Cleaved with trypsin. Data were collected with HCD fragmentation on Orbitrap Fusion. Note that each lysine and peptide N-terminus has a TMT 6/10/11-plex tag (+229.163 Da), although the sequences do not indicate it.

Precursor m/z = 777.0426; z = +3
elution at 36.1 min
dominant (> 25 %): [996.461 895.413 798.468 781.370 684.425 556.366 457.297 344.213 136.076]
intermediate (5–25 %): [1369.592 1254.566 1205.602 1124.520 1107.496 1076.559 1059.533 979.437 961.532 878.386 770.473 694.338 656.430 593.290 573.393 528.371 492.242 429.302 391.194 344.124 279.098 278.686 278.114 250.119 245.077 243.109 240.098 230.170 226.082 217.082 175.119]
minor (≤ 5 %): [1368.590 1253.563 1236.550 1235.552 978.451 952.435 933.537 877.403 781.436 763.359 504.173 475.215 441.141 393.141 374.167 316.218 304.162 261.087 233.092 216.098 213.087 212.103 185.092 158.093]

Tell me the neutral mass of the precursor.
With 1.00728 as the proton mass, (m/z − 1.00728) × 3 = 2328.106 Da.

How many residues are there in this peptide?
The peptide has 18 residues.

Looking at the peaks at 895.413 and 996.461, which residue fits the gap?
Gap 101.048: threonine (T), residue mass 101.048.

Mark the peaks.
- 175.119: y1 +R
- 304.162: y2 +E
- 391.194: y3 +S
- 492.242: y4 +T
- 593.290: y5 +T
- 694.338: y6 +T
- 781.370: y7 +S
- 895.413: y8 +N
- 996.461: y9 +T
- 1124.520: y10 +Q
- 1253.563: y11 +E
- 1368.590: y12 +D
- 344.213: b1 +N
- 457.297: b2 +L
- 556.366: b3 +V
- 684.425: b4 +Q
- 798.468: b5 +N
- 961.532: b6 +Y
- 1076.559: b7 +D
- 1205.602: b8 +E
- 158.093: y1-NH3
- 374.167: y3-NH3
- 475.215: y4-NH3
- 763.359: y7-H2O
- 877.403: y8-H2O
- 878.386: y8-NH3
- 978.451: y9-H2O
- 979.437: y9-NH3
- 1107.496: y10-NH3
- 1235.552: y11-H2O
- 781.436: b5-NH3
- 1059.533: b7-NH3
- 316.218: a1
- 429.302: a2
- 528.371: a3
- 656.430: a4
- 770.473: a5
- 933.537: a6
- 216.098: internal TN
- 217.082: internal SE
- 243.109: internal QN
- 245.077: internal DE
- 250.119: internal NY-CO
- 278.114: internal NY
- 279.098: internal YD
- 393.141: internal NYD
- 136.076: imm Y
- 230.170: whole tag
- 1236.550: y11-H2O iso1
- 1254.566: y11 iso1
- 1369.592: y12 iso1

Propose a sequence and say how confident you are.
1. NLVQNYDEQTNSTTTSER (almost certain)

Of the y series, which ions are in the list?
y1, y2, y3, y4, y5, y6, y7, y8, y9, y10, y11 and y12.

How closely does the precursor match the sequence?
m/z (calc) = 777.0417; error = +1.2 ppm.

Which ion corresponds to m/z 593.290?
The peak at m/z 593.290 is y5: the last 5 residues (TTSER), charge 1+.